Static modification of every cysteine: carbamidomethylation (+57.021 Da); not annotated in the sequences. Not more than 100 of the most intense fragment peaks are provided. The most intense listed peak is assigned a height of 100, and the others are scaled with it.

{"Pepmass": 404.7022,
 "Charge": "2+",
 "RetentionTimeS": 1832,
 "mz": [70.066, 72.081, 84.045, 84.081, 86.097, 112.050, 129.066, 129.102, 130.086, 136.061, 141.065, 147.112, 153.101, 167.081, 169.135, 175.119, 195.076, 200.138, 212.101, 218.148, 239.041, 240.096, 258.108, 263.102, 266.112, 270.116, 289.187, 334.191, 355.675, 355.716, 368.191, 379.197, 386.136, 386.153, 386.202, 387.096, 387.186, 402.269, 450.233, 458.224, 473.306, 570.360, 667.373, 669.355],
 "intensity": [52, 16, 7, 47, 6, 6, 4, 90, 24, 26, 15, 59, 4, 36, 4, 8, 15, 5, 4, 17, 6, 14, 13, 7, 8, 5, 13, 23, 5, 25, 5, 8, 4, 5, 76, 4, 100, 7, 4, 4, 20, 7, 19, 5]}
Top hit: AS(+79.97)PALAAK - near certain, 99%
Chemical formula: C32H58N9O13P | Monoisotopic mass: 807.3892 Da | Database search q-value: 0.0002 | Neutral mass: 807.390 Da | Order taken from the database: A1-S2
Peak assignments: 147.112 y1, 218.148 y2, 289.187 y3, 402.269 y4, 473.306 y5, 570.360 y6, 239.041 b2, 129.102 y1-H2O, 130.086 y1-NH3, 200.138 y2-H2O, 141.065 b2-H3PO4, 355.716 p-H3PO4 2+, 70.066 immonium P, 84.081 immonium K-NH3, 86.097 immonium L/I

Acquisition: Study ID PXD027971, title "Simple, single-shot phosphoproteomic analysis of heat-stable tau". Species listed for the study: Macaca mulatta and Rattus norvegicus. Experimental condition: material: dorsolateral prefrontal cortex; time: 15.5 years of age; age group: young; extract: heat-stable fraction, TiO2 phosphopeptide enrichment. Digested with trypsin. MS used: Q Exactive.